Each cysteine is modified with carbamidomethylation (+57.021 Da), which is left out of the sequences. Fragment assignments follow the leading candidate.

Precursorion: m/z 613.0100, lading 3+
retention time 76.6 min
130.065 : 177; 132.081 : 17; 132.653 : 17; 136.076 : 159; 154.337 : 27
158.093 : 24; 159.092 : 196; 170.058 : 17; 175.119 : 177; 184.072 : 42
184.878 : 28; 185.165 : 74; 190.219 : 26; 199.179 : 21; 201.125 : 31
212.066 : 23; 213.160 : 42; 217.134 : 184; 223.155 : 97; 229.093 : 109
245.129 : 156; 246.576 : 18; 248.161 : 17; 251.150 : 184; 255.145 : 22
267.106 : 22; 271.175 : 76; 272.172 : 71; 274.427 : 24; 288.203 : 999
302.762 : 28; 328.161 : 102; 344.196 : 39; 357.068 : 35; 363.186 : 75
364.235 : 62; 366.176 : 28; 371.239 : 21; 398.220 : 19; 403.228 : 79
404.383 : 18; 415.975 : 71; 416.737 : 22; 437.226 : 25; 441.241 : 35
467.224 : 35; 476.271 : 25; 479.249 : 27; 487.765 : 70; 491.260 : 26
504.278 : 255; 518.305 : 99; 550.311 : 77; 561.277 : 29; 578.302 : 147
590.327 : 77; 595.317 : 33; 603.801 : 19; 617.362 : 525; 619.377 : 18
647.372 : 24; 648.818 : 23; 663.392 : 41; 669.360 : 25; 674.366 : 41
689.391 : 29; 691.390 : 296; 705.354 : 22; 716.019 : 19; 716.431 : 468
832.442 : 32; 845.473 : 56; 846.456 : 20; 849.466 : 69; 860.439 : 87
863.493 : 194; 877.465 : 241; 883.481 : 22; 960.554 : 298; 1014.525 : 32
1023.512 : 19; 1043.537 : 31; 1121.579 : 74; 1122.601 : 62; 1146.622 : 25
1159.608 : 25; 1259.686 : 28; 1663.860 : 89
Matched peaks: 175.119 (y1 +R) | 288.203 (y2 +L) | 403.228 (y3 +D) | 504.278 (y4 +T) | 617.362 (y5 +I) | 716.431 (y6 +V) | 863.493 (y7 +F) | 960.554 (y8 +P) | 1146.622 (y9 +W) | 229.093 (b2 +NN) | 328.161 (b3 +V) | 441.241 (b4 +L) | 578.302 (b5 +H) | 691.390 (b6 +L) | 877.465 (b7 +W) | 487.765 (b8^2+ +P) | 1121.579 (b9 +F) | 158.093 (y1-17) | 271.175 (y2-17) | 212.066 (b2-17) | 561.277 (b5-17) | 674.366 (b6-17) | 860.439 (b7-17) | 479.249 (b8-17^2+) | 550.311 (a5) | 663.392 (a6) | 185.165 (int. VL-28) | 213.160 (int. VL) | 217.134 (int. PF-28) | 223.155 (int. LH-28) | 245.129 (int. PF) | 251.150 (int. LH) | 344.196 (int. PFV) | 364.235 (int. LHL) | 437.226 (int. HLW) | 159.092 (W immonium)
Best hit: NNVLHLWPFVITDLR 0.99
PTMs: none
Molecular formula: C87H133N23O21
Calculated monoisotopic mass: 1836.0046 Da
Cleavages seen: 13 of 14
Protein match: [F-actin]-monooxygenase Mical (Mical, Q86BA1)
Protein positions: 165-179
Observed mass: 1836.008 Da
Order not shown by the fragments: none

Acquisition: Biological source: Drosophila melanogaster. Recorded for this sample: material: flight muscle. Protease: trypsin. Instrument: Q Exactive HF, HCD.